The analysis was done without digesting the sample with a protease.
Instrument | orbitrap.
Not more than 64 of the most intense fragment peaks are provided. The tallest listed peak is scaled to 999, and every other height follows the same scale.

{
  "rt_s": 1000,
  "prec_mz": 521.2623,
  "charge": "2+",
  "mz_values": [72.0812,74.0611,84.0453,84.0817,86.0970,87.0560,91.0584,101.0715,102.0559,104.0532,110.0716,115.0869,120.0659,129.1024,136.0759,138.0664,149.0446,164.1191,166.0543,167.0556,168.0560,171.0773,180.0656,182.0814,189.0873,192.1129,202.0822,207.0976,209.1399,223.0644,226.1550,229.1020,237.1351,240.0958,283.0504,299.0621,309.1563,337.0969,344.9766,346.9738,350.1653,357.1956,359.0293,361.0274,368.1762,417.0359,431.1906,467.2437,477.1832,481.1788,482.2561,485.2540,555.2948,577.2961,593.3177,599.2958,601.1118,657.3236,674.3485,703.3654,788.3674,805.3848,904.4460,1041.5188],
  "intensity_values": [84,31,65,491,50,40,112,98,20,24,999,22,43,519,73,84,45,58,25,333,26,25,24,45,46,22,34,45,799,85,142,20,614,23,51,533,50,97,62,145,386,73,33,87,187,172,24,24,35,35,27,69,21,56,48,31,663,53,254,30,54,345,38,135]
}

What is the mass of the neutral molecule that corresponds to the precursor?
Neutral mass: 1040.510 Da; formula: (m/z − 1.00728) × 2.

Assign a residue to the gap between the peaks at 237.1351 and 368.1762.
gap=131.0411; residue=methionine (M); residue mass=131.0405

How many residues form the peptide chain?
Peptide length = 9 residues.

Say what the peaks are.
120.07 y1 | 207.10 y2 | 577.30 y5 | 674.35 y6 | 805.38 y7 | 237.14 b2 | 368.18 b3 | 593.32 b5 | 102.06 y1-H2O | 189.09 y2-H2O | 431.19 y4-H2O | 657.32 y6-NH3 | 788.37 y7-NH3 | 350.17 b3-H2O | 703.37 b6-H2O | 209.14 a2 | 1041.52 parent | 202.08 internal NS | 226.16 internal PK | 229.10 internal MP | 357.20 internal MPK | 485.25 internal MPKQ | 72.08 V immonium | 74.06 T immonium | 84.05 Q-NH3 immonium | 84.08 K-NH3 immonium | 87.06 N immonium | 101.07 Q immonium | 104.05 M immonium | 110.07 H immonium

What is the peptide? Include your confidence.
HVMPKQNST
Certainty: very strong, 99%

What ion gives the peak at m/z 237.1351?
It is b2 at m/z 237.1351: the first 2 residues (HV), charge 1+.

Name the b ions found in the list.
b2, b3 and b5.

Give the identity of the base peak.
The ion H immonium accounts for m/z 110.0716: the immonium ion of histidine.